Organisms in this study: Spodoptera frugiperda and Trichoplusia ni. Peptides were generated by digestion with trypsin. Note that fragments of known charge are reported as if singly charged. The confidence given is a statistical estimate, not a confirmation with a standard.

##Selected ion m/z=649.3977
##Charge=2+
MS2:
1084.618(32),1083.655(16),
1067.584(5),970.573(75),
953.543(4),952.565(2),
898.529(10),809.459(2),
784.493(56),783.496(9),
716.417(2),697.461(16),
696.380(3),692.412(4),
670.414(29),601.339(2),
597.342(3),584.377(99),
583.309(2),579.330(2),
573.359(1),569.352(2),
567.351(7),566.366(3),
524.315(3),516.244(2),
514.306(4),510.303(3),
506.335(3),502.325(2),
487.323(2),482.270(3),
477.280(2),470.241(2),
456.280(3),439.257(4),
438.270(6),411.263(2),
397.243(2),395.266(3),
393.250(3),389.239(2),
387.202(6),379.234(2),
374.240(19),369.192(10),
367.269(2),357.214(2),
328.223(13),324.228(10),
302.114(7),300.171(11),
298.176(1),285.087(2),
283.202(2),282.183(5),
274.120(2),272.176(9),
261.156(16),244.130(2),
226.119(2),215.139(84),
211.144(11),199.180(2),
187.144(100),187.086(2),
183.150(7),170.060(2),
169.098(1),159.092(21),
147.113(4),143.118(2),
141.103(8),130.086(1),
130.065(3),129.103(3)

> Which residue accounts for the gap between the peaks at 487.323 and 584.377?
The residue matching the gap of 97.054 is proline (P), residue mass 97.053.

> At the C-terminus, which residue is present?
Lysine, symbol K.

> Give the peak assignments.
[(129.103, "y1-H2O"), (130.086, "y1-NH3"), (147.113, "y1"), (159.092, "immonium W"), (183.150, "int(IP-CO)"), (187.144, "a2"), (211.144, "int(IP)"), (215.139, "b2"), (244.130, "y2-NH3"), (261.156, "y2"), (272.176, "int(IW-CO)"), (274.120, "int(WS)"), (298.176, "int(SIP)"), (300.171, "int(IW)"), (324.228, "int(IPI)"), (328.223, "b3"), (357.214, "y3-NH3"), (369.192, "int(IWS-H2O)"), (374.240, "y3"), (387.202, "int(IWS)"), (411.263, "int(SIPI)"), (438.270, "int(PIIN)"), (477.280, "y8-NH3++"), (487.323, "y4"), (514.306, "b4"), (567.351, "y5-NH3"), (584.377, "y5"), (601.339, "b5"), (697.461, "y6"), (784.493, "y7"), (952.565, "y8-H2O"), (953.543, "y8-NH3"), (970.573, "y8"), (1083.655, "y9")]

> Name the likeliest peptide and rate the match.
TLIWSIPIINK (99%)

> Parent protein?
Coatomer subunit delta (LOC113505136, A0A7E5WRU4, Trichoplusia ni), residues 430 to 440.

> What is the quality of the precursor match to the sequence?
m/z (calc) = 649.3976; error = +0.2 ppm.